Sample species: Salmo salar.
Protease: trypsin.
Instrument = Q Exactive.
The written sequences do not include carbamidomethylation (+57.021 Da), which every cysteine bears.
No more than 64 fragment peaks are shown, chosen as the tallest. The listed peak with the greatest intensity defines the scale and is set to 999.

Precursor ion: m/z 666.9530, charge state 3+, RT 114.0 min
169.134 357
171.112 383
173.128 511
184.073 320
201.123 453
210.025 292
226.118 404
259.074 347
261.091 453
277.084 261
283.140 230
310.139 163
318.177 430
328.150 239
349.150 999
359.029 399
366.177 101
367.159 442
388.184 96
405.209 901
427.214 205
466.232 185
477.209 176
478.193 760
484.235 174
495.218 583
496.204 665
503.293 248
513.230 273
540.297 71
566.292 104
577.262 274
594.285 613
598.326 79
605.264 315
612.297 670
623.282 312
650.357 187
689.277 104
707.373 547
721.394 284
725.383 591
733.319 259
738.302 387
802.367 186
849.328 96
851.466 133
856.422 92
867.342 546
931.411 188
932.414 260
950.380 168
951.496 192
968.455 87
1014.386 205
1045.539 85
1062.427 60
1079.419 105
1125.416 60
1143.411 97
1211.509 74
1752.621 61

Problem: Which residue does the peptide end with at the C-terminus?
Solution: That is lysine (K).

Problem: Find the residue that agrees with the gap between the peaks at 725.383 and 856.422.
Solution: Measured gap 131.039 versus residue mass 131.040: a match to methionine (M).

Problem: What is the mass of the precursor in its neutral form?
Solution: Applying (m/z − 1.00728) × 3 yields 1997.837 Da.

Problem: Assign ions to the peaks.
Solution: 318.177 y3+ | 405.209 y4+ | 623.282 y5+ | 738.302 y6+ | 867.342 y7+ | 1014.386 y8+ | 283.140 b3+ | 513.230 b5+ | 612.297 b6+ | 725.383 b7+ | 856.422 b8+ | 388.184 y4-NH3+ | 605.264 y5-H2O+ | 849.328 y7-H2O+ | 950.380 y8-CH4SO+ | 1079.419 y9-CH4SO+ | 1125.416 y9-H2O+ | 366.177 b4-H2O+ | 367.159 b4-NH3+ | 495.218 b5-H2O+ | 496.204 b5-NH3+ | 594.285 b6-H2O+ | 707.373 b7-H2O+ | 259.074 internal EM[Oxidation]-H2O | 261.091 internal ME | 277.084 internal EM[Oxidation] | 310.139 internal PTE-H2O | 328.150 internal PTE

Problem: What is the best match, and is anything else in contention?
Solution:
  QGPTEVLMEM[Oxidation]EDW[Dioxidation]SGNK 0.90